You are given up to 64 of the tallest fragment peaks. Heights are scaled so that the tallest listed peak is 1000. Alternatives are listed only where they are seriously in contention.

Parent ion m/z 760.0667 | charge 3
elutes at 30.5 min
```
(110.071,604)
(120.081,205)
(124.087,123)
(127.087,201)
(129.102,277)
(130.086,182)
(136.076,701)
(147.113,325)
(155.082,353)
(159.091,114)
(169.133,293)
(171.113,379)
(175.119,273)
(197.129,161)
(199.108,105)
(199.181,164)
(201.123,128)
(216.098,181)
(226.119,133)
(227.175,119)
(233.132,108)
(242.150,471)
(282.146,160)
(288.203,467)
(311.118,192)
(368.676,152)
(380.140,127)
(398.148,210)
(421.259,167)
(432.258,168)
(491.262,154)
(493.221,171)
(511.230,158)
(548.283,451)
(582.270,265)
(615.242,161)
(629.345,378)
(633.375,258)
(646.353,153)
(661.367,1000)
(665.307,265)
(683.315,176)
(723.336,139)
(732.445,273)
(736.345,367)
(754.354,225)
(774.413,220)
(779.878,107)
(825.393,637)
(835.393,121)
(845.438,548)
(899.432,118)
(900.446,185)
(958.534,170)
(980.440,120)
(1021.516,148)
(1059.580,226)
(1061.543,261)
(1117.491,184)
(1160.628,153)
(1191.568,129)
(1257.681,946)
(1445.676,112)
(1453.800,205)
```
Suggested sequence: (ac)-MHSLATAAPVPTTLAQVDREK, 99%
Modifications: acetylation on the N-terminus; Elemental formula: C98H164N28O32S; Theoretical neutral mass: 2277.1787 Da; Precursor mass error: -0.2 ppm; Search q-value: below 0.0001; Taxon: Homo sapiens; Neutral mass: 2277.178 Da; Order not fixed by the main ion series: M1-H2, P9-V10, L14-A15, V17-D18, R19-E20
Explained peaks:
110.071 → imm(H)
129.102 → y1-H2O+
130.086 → y1-NH3+
147.113 → y1+
169.133 → PV-CO internal
171.113 → PT-CO internal
197.129 → PV internal
199.108 → PT internal
201.123 → SL internal
311.118 → b2+
368.676 → b7-H2O++
380.140 → b3-H2O+
398.148 → b3+
432.258 → y3+
493.221 → b4-H2O+
511.230 → b4+
582.270 → b5+
629.345 → y11++
646.353 → y5+
665.307 → b6-H2O+
683.315 → b6+
736.345 → b7-H2O+
754.354 → b7+
774.413 → y6+
825.393 → b8+
958.534 → y8+
1021.516 → b10+
1059.580 → y9+
1160.628 → y10+
1257.681 → y11+
1453.800 → y13+

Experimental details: The sample was sourced from Homo sapiens. The sample: strain: U2OS; material: cells; genotype: TMEM55B wild type-GFP expression (adenovirus); treatment: sodium arsenite; dose: 300 µM; time: 2 h; extract: GFP pull-down, gel band, chymotrypsin digest. These are HCD spectra acquired on Orbitrap Fusion Lumos.